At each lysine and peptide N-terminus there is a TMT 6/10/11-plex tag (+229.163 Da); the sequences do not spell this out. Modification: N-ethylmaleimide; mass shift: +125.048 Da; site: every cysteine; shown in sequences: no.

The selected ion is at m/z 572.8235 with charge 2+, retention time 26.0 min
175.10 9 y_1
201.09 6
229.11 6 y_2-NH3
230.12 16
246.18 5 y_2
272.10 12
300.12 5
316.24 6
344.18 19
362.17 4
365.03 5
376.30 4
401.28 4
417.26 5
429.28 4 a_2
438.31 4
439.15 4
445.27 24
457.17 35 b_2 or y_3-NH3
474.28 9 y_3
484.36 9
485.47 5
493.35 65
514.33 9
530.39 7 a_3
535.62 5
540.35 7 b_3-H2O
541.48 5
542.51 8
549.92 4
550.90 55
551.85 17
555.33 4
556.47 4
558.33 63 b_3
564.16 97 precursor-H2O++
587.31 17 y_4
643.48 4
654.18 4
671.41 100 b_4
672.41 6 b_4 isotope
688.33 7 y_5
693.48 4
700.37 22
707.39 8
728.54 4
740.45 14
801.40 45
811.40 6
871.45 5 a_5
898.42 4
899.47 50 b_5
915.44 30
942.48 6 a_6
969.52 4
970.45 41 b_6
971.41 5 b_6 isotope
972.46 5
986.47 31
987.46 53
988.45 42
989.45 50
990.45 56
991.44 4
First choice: LNTLCAR, probability 65% / NLTLCAR, probability 30%
Two adjacent residues could be the other way round.

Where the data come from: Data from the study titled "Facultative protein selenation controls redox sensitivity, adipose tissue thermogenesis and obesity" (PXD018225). Species of origin: Mus musculus. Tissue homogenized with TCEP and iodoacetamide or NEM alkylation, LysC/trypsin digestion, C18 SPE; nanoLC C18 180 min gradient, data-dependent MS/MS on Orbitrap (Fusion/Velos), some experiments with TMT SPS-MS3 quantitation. The peptides come from proteins digested with trypsin. Instrument: LTQ Orbitrap Velos (fragmentation by CID). Expect fragment mass errors of up to 0.5 m/z.